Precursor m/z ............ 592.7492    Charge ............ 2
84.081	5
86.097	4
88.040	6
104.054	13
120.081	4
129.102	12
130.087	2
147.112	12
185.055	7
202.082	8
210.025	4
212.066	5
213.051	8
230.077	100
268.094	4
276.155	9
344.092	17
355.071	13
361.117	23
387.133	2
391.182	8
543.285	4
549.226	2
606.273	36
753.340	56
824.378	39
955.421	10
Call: DNMAFSQDEK
Probability correct: 99%
Next best: -
Modifications: none; Theoretical neutral mass: 1183.4816 Da; Precursor error: +1.9 ppm; Matched intensity: 90%; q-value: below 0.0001; Protein: Protein translocase subunit SecA (secA, Q88N69); Taxon: Pseudomonas putida; Observed mass: 1183.484 Da; Stretches of unproven order: D1-N2, S6-Q7
Explained peaks: 230.077 = b2, 753.340 = y6, 824.378 = y7, 606.273 = y5, 361.117 = b3, 344.092 = b3-NH3, 104.054 = imm M, 147.112 = y1, 129.102 = y1-H2O, 955.421 = y8, 276.155 = y2, 391.182 = y3, 202.082 = a2, 213.051 = b2-NH3, 88.040 = a1, 212.066 = b2-H2O, 84.081 = imm K-NH3, 120.081 = imm F, 130.087 = y1-NH3

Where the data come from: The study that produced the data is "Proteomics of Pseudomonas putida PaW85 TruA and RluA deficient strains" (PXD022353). Species sampled: Pseudomonas putida KT2440. Sample details: strain: PaW85 (KT2440 isogenic); material: whole cells; genotype: rluA deletion; medium: M9 glucose + casamino acids; time: mid-log phase. Protein cleavage by trypsin. Source instrument: LTQ Orbitrap XL.